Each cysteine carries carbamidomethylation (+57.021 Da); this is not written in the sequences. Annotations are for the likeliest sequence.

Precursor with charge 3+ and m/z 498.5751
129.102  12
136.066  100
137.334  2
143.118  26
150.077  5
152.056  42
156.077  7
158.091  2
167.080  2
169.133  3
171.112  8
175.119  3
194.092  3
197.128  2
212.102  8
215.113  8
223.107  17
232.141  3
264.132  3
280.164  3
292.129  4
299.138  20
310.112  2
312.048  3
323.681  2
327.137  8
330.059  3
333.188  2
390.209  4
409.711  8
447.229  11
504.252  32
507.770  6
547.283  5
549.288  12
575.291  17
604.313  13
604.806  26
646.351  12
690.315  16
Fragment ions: 175.12 y1 +R; 232.14 y2 +G; 333.19 y3 +T; 390.21 y4 +G; 447.23 y5 +G; 504.25 y6 +G; 575.29 y7 +A; 690.32 y8 +D; 409.71 y9++ +K; 507.77 y11++ +PV; 171.11 b2 +GL; 158.09 y1-NH3; 215.11 y2-NH3; 549.29 y12-H3PO4++; 143.12 a2
Ranked matches:
1) GLQT[Phospho]PVKDAGGGTGR - very high, 99%
Molecular formula: C58H101N20O24P
Share of listed intensity explained: 34%
Cleavages seen: 11 of 14
Source protein: Synemin (SYNM, O15061)
Residues the ladder does not order: G1-L2, Q3-T4, P5-V6

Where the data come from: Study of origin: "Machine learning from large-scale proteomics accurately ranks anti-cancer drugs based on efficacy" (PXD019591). The sample was taken from Homo sapiens. Sample details: material: cancer cell line. Digestion protease: trypsin. The peptides were measured on Q Exactive Plus.